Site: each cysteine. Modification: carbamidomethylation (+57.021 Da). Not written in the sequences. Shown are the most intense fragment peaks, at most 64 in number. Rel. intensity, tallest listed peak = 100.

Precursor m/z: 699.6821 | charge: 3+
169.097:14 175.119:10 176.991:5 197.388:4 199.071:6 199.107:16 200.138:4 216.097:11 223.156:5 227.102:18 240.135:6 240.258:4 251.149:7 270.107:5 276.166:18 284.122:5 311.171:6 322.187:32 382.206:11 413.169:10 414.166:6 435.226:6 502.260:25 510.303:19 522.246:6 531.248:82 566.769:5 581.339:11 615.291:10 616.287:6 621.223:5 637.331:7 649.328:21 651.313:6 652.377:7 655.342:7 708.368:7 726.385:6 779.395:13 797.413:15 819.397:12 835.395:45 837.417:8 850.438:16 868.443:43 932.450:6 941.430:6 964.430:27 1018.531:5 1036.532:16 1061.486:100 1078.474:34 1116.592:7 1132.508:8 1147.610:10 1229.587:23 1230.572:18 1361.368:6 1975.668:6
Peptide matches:
#1 ESAAKPAAAAPAPEGEFPETR [0.99]
Modified residues: none
Calculated monoisotopic mass: 2096.0174 Da
Precursor error: +3.3 ppm
Backbone bonds with an ion: 12 of 20
Protein match: Dihydrolipoamide acetyltransferase component of pyruvate dehydrogenase complex (BATR1942_05070, A0ABM5LW19)
Position in protein: 196-216
Peak labels:
169.097 14 internal PA
175.119 10 y1+
176.991 5 unassigned
197.388 4 unassigned
199.071 6 b2-H2O+
199.107 16 internal PE-CO
200.138 4 internal AK
216.097 11 unassigned
223.156 5 unassigned
227.102 18 internal PE
240.135 6 internal PAA
240.258 4 unassigned
251.149 7 unassigned
270.107 5 b3-H2O+
276.166 18 y2+
284.122 5 internal PEG
311.171 6 internal PAAA
322.187 32 unassigned
382.206 11 internal PAAAA
413.169 10 unassigned
414.166 6 unassigned
435.226 6 unassigned
502.260 25 y4+
510.303 19 unassigned
522.246 6 y9-H2O++
531.248 82 y9++
566.769 5 y10++
581.339 11 unassigned
615.291 10 y11++
616.287 6 unassigned
621.223 5 unassigned
637.331 7 b7-H2O+
649.328 21 y5+
651.313 6 unassigned
652.377 7 unassigned
655.342 7 b7+
708.368 7 b8-H2O+
726.385 6 b8+
779.395 13 b9-H2O+
797.413 15 b9+
819.397 12 unassigned
835.395 45 y7+
837.417 8 unassigned
850.438 16 b10-H2O+
868.443 43 b10+
932.450 6 y19-NH3++
941.430 6 unassigned
964.430 27 y8+
1018.531 5 b12-H2O+
1036.532 16 b12+
1061.486 100 y9+
1078.474 34 unassigned
1116.592 7 unassigned
1132.508 8 y10+
1147.610 10 unassigned
1229.587 23 y11+
1230.572 18 unassigned
1361.368 6 unassigned
1975.668 6 unassigned

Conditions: The sample comes from Bacillus atrophaeus ATCC 9372. The sample: strain: ATCC 9372; material: spores; extract: SDS-PAGE single band, trypsin digest. Proteolysis: trypsin. Measurements were performed with Q Exactive HF as the instrument.